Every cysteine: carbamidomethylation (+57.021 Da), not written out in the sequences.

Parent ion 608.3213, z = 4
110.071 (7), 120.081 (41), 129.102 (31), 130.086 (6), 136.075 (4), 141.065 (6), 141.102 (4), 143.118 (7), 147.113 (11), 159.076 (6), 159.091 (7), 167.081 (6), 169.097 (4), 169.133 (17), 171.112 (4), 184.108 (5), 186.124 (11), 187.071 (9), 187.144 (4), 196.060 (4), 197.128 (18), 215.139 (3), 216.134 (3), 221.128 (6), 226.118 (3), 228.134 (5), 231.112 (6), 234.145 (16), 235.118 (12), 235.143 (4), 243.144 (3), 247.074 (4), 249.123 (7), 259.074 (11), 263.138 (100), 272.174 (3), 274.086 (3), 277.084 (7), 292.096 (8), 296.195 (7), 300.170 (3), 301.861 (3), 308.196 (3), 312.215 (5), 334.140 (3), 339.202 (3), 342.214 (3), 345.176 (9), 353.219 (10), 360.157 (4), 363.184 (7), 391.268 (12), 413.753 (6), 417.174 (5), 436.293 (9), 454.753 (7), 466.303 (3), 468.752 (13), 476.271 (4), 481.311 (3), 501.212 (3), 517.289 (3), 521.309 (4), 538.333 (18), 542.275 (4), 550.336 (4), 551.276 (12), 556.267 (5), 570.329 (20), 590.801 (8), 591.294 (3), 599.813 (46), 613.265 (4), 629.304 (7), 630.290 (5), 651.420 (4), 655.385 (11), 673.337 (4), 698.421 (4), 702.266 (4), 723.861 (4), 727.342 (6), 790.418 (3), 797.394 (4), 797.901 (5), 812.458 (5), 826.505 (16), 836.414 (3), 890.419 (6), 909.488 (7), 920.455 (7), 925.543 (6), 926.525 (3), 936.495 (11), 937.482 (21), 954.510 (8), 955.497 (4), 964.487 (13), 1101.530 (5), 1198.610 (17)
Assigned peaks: 147.113 (y1); 234.145 (y2); 363.184 (y3); 476.271 (y4); 790.418 (y7); 964.487 (y9); 551.276 (y10++); 1198.610 (y11); 599.813 (y11++); 673.337 (y12++); 723.861 (y13++); 797.394 (y14++); 890.419 (y16++); 186.124 (b2); 481.311 (b5); 538.333 (b6); 651.420 (b7); 129.102 (y1-H2O); 130.086 (y1-NH3); 216.134 (y2-H2O); 345.176 (y3-H2O); 542.275 (y10-H2O++); 590.801 (y11-H2O++); 591.294 (y11-NH3++); 169.097 (b2-NH3); 521.309 (b6-NH3); 228.134 (int. GIG); 296.195 (int. PVV); 334.140 (int. GEF); 353.219 (int. PVVG); 466.303 (int. PVVGI); 110.071 (Imm-H); 120.081 (Imm-F); 797.901 (y14++ 13C)
Best match: GKPVVGIGEFTFPHSSSNLIESK (0.99)
Modifications: none; Elemental formula: C110H172N28O34; Calculated mass: 2429.2591 Da; Matched intensity: 39%; Bond coverage: 15 of 22; Precursor neutral mass: 2429.256 Da; Residues whose order the peaks leave open: G1-K2, P3-V5, G8-E9, S17-L19

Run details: Protease used: trypsin. The instrument in this experiment was Q Exactive; ions were fragmented by HCD.